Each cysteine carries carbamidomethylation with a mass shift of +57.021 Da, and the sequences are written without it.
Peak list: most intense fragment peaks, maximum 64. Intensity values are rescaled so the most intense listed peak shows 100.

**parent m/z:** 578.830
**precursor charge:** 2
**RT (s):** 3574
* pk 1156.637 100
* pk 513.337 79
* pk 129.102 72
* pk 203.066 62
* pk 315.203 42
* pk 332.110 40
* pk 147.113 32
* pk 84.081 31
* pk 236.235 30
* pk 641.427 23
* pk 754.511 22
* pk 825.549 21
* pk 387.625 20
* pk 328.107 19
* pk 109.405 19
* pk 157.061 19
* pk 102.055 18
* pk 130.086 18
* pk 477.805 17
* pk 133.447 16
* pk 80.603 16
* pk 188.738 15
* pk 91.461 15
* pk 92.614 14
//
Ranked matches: {"SDEALKPLGVK": "almost certain"}
Molecular formula: C51H89N13O17
Theoretical neutral mass: 1155.6499 Da
Cleavages seen: 6 of 10
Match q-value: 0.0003
Protein match: Fatty acid synthase (Fasn, P12785)
Location: 523-533
Neutral mass: 1155.645 Da
Order not fixed by the main ion series: S1-D2, P7-V10
Ions assigned: 513.34 y(5) | 129.10 y(1)-H2O | 203.07 b(2) | 332.11 b(3) | 147.11 y(1) | 84.08 imm. K-NH3 | 641.43 y(6) | 754.51 y(7) | 825.55 y(8) | 102.06 imm. E | 130.09 y(1)-NH3 | 477.81 y(9)++

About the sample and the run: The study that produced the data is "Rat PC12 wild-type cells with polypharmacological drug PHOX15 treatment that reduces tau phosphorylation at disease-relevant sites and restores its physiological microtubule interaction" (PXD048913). The sample was obtained from Rattus norvegicus. Proteins were cut into peptides with trypsin. Acquired on Q Exactive.